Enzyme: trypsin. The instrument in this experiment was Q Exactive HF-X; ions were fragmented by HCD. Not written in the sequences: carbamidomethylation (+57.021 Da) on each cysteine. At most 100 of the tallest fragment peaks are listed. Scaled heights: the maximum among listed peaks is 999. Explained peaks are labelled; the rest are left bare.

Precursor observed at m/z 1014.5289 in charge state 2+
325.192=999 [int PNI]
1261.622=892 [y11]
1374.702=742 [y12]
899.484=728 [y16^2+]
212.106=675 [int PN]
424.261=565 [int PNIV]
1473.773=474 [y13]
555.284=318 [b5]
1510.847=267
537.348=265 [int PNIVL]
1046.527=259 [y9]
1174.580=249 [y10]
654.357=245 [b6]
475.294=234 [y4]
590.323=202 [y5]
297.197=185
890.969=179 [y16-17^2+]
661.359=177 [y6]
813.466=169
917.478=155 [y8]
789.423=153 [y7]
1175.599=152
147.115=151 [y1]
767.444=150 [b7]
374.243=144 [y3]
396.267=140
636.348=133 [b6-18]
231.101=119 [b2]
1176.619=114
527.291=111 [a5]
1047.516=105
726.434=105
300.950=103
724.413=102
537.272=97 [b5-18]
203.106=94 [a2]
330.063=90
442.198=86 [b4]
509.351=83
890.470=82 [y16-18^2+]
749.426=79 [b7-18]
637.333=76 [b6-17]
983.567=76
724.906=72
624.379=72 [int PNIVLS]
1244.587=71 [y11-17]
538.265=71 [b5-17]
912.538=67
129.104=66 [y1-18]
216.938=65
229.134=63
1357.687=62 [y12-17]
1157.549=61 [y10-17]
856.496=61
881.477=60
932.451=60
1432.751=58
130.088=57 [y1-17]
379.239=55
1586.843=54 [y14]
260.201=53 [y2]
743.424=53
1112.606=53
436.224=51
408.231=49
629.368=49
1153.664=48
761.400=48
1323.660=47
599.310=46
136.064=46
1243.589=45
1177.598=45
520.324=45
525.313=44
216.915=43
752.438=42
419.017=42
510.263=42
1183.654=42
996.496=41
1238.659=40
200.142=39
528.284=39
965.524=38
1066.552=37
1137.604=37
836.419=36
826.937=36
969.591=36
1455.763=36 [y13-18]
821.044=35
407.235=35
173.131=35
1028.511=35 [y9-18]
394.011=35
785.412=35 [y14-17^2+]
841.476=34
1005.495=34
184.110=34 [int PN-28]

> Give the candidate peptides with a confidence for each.
TEPNIVLSQEQQADTNIK, high

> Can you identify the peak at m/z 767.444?
m/z 767.444 is labelled b7, which refers to the first 7 residues (TEPNIVL), charge 1+.

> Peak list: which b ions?
b2, b4, b5, b6 and b7.